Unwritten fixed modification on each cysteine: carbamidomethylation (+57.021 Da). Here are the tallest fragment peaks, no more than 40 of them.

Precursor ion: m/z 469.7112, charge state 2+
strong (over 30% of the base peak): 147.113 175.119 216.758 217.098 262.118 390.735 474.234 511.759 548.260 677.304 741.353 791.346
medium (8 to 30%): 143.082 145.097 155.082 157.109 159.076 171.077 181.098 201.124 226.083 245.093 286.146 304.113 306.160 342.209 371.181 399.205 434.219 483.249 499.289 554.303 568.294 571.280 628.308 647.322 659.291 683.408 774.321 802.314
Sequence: FNENQMR
Est. probability: 0.99
Alternatives: none
PTMs: none; Formula: C38H59N13O13S; Error: +0.3 ppm; Matched intensity: 39%; Source protein: 1-acylglycerol-3-phosphate O-acyltransferase 5 (AGPAT5, A0A3S5ZPU2); Protein positions: 147-153; Species: Bos taurus; Stretches of unproven order: none
Peak assignments: {"y1-H2O": 157.109, "y1": 175.119, "b2-NH3": 245.093, "b2": 262.118, "y2": 306.160, "y3": 434.219, "y4": 548.260, "y5-H2O": 659.291, "y5": 677.304, "y6-NH3": 774.321, "y6": 791.346}

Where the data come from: Taxonomy: Bos taurus. Experimental condition: material: anterior pituitary; time: 21 weeks of age. Digestion: trypsin. Setup: Q Exactive HF, HCD.